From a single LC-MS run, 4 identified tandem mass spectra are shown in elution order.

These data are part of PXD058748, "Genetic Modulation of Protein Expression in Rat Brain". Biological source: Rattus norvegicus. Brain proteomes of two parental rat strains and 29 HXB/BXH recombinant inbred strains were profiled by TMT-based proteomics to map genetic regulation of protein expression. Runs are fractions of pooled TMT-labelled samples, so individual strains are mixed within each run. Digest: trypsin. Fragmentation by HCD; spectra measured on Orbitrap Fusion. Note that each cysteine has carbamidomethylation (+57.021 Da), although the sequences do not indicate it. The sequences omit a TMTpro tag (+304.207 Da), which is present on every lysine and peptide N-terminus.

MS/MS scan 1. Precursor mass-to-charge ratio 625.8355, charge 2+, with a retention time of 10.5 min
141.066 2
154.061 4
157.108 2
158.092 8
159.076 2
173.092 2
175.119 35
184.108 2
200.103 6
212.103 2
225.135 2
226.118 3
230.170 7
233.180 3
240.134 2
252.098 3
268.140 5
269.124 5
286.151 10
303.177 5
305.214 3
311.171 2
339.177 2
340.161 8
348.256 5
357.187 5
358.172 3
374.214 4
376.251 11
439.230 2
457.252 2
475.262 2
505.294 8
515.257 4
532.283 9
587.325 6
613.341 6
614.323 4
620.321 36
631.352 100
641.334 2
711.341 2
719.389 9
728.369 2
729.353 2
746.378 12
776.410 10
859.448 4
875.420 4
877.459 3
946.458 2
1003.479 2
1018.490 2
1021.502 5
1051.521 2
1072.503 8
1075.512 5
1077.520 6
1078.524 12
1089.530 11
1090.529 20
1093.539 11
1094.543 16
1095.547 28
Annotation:
ion	m/z
y1 +R	175.119
y2 +Q	303.177
y3 +A	374.214
y4 +T	475.262
y5 +G	532.283
y6 +V	631.352
y7 +D	746.378
y8 +E	875.420
b1 +A	376.251
b2 +E	505.294
b3 +D	620.321
b4 +V	719.389
b5 +G	776.410
b6 +T	877.459
y1-H2O	157.108
y1-NH3	158.092
y2-NH3	286.151
y3-NH3	357.187
y4-H2O	457.252
y5-NH3	515.257
y6-H2O	613.341
y6-NH3	614.323
y7-H2O	728.369
y7-NH3	729.353
b6-H2O	859.448
a1	348.256
int GT-H2O	141.066
int GT	159.076
int TA	173.092
int AQ	200.103
int GTAQ	358.172
tag ion	305.214
Best candidate: AEDVGTAQR
Confidence: 99%
Error: -1.8 ppm; Residues whose order the peaks leave open: none

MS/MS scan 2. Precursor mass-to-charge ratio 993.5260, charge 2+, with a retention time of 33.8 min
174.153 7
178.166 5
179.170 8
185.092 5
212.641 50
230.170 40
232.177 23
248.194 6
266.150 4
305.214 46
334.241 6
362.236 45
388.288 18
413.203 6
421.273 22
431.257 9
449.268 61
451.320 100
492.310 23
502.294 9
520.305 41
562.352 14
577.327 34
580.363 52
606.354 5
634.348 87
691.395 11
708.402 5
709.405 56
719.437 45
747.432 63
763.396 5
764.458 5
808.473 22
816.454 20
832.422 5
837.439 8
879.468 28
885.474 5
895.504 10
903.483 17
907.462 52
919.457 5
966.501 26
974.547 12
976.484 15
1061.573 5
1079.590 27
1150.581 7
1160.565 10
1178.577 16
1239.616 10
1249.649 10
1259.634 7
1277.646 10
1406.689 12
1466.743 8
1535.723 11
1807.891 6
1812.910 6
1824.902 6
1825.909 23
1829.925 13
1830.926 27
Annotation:
ion	m/z
y1 +K	451.320
y2 +E	580.363
y3 +E	709.405
y4 +V	808.473
y5 +S	895.504
y7 +SP	1079.590
y8 +C	1239.616
y11 +GGL	1466.743
b1 +G	362.236
b2 +S	449.268
b3 +A	520.305
b4 +G	577.327
b5 +G	634.348
b6 +L	747.432
b7 +C	907.462
b10 +SPS	1178.577
b11 +V	1277.646
b12 +E	1406.689
b13 +E	1535.723
y2-H2O	562.352
y3-H2O	691.395
y6-H2O	974.547
y7-H2O	1061.573
b2-H2O	431.257
b3-H2O	502.294
b8-H2O	976.484
b10-H2O	1160.565
b11-H2O	1259.634
a1	334.241
a2	421.273
a3	492.310
a5	606.354
a6	719.437
a7	879.468
a10	1150.581
a11	1249.649
int SP	185.092
int PSVE	413.203
tag ion	305.214
Best candidate: GSAGGLCSPSVEEK
Confidence: 99%
Error: -0.5 ppm; Residues whose order the peaks leave open: S8-P9

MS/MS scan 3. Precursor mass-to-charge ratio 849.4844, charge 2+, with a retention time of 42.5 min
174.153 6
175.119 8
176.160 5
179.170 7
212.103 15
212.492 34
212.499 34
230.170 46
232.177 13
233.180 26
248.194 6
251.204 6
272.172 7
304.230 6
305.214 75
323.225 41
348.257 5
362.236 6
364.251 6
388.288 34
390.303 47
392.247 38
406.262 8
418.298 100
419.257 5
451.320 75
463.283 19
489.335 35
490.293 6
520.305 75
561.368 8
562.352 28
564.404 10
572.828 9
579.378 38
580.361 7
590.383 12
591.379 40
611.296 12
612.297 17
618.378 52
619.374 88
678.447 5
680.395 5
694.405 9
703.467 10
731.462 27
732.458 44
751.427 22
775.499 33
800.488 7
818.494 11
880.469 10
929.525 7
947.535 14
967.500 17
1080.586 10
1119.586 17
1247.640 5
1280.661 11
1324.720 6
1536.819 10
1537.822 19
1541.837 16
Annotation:
ion	m/z
y1 +K	451.320
y2 +Q	579.378
y3 +D	694.405
y4 +G	751.427
y5 +E	880.469
y6 +S	967.500
y7 +L	1080.586
y9 +AE	1280.661
b1 +I	418.298
b2 +A	489.335
b3 +E	618.378
b4 +L	731.462
b5 +S	818.494
b6 +E	947.535
b8 +GD	1119.586
b9 +Q	1247.640
y2-H2O	561.368
y2-NH3	562.352
b5-H2O	800.488
b6-H2O	929.525
a1	390.303
a3	590.383
a4	703.467
tag ion	305.214
Best candidate: IAELSEGDQK
Confidence: 99%
Error: +2.9 ppm; Residues whose order the peaks leave open: none

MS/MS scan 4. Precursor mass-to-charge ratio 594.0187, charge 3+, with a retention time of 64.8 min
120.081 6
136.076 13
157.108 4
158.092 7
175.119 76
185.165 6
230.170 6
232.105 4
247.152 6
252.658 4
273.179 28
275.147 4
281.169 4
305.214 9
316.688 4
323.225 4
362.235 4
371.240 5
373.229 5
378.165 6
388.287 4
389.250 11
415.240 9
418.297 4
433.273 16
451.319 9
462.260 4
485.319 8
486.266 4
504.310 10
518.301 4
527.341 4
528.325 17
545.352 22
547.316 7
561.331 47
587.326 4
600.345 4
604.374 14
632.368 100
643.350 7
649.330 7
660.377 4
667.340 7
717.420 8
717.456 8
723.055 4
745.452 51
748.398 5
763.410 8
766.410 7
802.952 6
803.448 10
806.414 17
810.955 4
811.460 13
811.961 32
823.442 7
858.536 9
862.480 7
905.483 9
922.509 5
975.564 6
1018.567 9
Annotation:
ion	m/z
y1 +R	175.119
y4 +ITR	545.352
y4 2+	273.179
y5 +D	660.377
y6 +Y	823.442
y7 +V	922.509
y8 2+ +L	518.301
b1 +G	362.235
b2 +A	433.273
b3 +A	504.310
b4 +G	561.331
b5 +A	632.368
b6 +L	745.452
b7 +L	858.536
y1-H2O	157.108
y1-NH3	158.092
y3-NH3	415.240
y4-H2O	527.341
y4-NH3	528.325
y5-NH3	643.350
y6-NH3	806.414
y7-NH3	905.483
y8-NH3	1018.567
a5	604.374
a6	717.456
int ITR	371.240
int VYD	378.165
int DITR	486.266
immonium Y	136.076
tag ion	305.214
Best candidate: GAAGALLVYDITRR
Confidence: 99%
Error: +0.8 ppm; Residues whose order the peaks leave open: I11-R13